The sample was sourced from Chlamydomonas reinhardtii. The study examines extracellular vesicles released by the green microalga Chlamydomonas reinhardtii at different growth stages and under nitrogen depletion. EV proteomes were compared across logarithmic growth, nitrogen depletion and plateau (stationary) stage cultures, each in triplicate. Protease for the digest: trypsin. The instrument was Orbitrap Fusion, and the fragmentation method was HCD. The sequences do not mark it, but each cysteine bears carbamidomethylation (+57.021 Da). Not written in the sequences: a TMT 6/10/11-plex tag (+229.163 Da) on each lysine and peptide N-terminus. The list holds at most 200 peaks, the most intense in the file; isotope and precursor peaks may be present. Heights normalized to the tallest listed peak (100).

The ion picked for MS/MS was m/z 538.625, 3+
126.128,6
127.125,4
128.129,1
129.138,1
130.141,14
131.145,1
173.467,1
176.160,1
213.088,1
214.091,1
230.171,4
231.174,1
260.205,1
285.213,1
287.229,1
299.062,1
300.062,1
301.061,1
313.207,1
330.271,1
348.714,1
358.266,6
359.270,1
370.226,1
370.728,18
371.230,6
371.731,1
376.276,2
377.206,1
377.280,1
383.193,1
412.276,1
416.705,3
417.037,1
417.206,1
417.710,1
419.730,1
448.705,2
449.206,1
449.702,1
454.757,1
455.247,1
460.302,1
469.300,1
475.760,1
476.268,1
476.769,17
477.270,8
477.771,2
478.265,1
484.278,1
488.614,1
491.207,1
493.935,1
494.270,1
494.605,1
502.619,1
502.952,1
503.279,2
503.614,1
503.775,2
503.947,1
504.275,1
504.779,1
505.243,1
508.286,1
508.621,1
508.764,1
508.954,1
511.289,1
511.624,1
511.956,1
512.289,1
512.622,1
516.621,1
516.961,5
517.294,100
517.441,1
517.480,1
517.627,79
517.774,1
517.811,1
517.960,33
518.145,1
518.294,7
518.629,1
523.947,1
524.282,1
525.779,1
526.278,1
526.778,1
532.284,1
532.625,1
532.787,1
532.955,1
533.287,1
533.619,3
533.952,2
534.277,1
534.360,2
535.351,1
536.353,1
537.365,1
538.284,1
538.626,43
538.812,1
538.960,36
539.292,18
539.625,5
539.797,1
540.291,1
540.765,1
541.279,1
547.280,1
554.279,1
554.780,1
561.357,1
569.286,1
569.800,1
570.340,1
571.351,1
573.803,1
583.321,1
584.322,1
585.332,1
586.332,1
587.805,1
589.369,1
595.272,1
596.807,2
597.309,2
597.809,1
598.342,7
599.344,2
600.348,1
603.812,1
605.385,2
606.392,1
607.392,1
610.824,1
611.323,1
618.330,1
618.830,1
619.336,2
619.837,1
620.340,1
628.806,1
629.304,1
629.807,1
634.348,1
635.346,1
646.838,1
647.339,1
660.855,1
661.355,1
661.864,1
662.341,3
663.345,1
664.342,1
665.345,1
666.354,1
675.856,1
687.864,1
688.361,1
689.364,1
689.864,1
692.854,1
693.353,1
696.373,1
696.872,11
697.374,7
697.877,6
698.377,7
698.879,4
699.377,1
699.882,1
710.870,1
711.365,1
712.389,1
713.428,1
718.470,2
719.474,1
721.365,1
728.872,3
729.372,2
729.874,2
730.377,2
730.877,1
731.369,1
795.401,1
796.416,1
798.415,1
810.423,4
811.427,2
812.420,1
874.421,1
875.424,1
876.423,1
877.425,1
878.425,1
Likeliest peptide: M[Oxidation]VGEPDIAGTK, carrying a sodium ion in place of a proton (+21.982 Da) at an undetermined site, highly likely
From protein: Vegetative cell wall protein gp1 (GP1, Q9FPQ6)
Organism: Chlamydomonas reinhardtii
Ion assignments: 126.128 [reporter ion]; 127.125 [reporter ion]; 128.129 [reporter ion]; 129.138 [reporter ion]; 130.141 [reporter ion]; 131.145 [reporter ion]; 230.171 [intact tag]; 231.174 [intact tag M+1]; 358.266 [y1-H2O]; 359.270 [y1-H2O M+1]; 376.276 [y1]; 377.206 [b1]; 377.280 [y1 M+1]; 412.276 [b2-CH4SO]; 419.730 [y6-NH3++]; 460.302 [y2-NH3]; 469.300 [b3-CH4SO]; 476.769 [y7++]; 477.270 [y7++ M+1]; 477.771 [y7++ M+2]; 517.294 [p-CH4SO+++]; 517.627 [p-CH4SO+++ M+1]; 517.960 [p-CH4SO+++ M+2]; 518.294 [p-CH4SO+++ M+3]; 532.284 [y8-H2O++]; 532.787 [y8-H2O++ M+1]; 532.955 [p-NH3+++]; 533.287 [p-NH3+++ M+1]; 538.626 [p+++]; 538.960 [p+++ M+1]; 539.292 [p+++ M+2]; 539.625 [p+++ M+3]; 569.800 [y9++]; 598.342 [b4-CH4SO]; 599.344 [b4-CH4SO M+1]; 600.348 [b4-CH4SO M+2]; 605.385 [y4]; 606.392 [y4 M+1]; 607.392 [y4 M+2]; 610.824 [y10-NH3++]; 611.323 [y10-NH3++ M+1]; 619.336 [y10++]; 619.837 [y10++ M+1]; 620.340 [y10++ M+2]; 634.348 [a4]; 635.346 [a4 M+1]; 662.341 [b4]; 663.345 [b4 M+1]; 718.470 [y5]; 719.474 [y5 M+1]